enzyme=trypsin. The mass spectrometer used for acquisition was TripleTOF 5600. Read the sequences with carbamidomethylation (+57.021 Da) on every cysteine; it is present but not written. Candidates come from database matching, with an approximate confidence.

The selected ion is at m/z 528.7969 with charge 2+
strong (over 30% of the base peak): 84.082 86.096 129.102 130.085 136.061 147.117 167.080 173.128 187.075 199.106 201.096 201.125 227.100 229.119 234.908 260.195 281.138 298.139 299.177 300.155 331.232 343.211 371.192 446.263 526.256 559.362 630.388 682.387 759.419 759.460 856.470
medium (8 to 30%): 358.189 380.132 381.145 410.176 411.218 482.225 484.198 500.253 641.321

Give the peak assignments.
86.096,immonium L/I
298.139,internal-PEA
129.102,y1-H2O
300.155,internal-AID
371.192,internal-AIDA
201.125,b2
856.470,y8
130.085,y1-NH3
331.232,y3
446.263,y4
630.388,y6
759.419,y7
260.195,y2
173.128,a2

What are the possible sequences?
LSPEAIDALK
Reliability: 90%

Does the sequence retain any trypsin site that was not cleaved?
None.

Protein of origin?
Ethanolamine ammonia-lyase small subunit (eutC, A0A085DP28), residues 147 to 156 (other genes whose proteins hold it: 3).

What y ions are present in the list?
y2, y3, y4, y6, y7 and y8.